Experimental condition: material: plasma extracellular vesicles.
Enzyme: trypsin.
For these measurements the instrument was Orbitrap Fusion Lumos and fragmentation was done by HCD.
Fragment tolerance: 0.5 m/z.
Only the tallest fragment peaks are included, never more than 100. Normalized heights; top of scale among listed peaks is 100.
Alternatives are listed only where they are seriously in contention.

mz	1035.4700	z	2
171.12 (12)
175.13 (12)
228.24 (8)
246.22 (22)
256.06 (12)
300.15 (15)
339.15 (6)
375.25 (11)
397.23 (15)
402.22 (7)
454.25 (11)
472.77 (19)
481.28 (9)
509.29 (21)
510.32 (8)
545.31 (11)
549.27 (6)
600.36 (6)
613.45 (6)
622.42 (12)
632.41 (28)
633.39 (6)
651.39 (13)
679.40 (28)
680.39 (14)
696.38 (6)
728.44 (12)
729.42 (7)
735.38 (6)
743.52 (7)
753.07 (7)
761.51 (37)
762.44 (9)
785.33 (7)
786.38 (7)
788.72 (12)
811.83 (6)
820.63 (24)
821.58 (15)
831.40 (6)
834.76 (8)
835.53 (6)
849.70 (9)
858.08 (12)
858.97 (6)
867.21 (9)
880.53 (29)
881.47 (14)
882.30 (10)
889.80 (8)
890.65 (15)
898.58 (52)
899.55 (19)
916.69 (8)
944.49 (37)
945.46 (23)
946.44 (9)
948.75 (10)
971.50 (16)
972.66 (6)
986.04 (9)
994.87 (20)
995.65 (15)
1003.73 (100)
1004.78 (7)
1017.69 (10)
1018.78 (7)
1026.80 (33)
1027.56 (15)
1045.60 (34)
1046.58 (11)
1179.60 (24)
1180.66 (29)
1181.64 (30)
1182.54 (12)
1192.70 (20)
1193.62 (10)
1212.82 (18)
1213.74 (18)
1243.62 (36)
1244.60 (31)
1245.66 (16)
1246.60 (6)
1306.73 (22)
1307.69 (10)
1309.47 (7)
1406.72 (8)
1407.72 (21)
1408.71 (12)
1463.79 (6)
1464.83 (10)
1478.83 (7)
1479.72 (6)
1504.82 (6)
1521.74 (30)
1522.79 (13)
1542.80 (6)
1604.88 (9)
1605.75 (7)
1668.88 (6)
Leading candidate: SSVQM[+15.9949]NTNFFHESGLEAR
Assignment confidence: 99%
Mods: oxidation on M5; Monoisotopic mass: 2068.9273 Da; Mass error: -0.9 ppm; Matched intensity: 34%; Bonds covered: 11 of 17; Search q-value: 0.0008; Measured neutral mass: 2068.925 Da; Stretches of unproven order: S1-Q4, G14-L15, E16-R18
Peak identities:
175.13 → b2 or y1
228.24 → y2-H2O
246.22 → y2 or a3
375.25 → y3
402.22 → b4
545.31 → y5
549.27 → b5
632.41 → y6
633.39 → y6 isotope
743.52 → y7-H2O
761.51 → y7
762.44 → y7 isotope
880.53 → y8-H2O
898.58 → y8
899.55 → y8 isotope
948.75 → y16 2+ or b17 2+
1026.80 → precursor-H2O 2+
1045.60 → y9
1046.58 → y9 isotope
1192.70 → y10
1193.62 → y10 isotope
1306.73 → y11
1307.69 → y11 isotope
1407.72 → y12
1408.71 → y12 isotope
1504.82 → y13-NH3
1521.74 → y13
1522.79 → y13 isotope
1668.88 → y14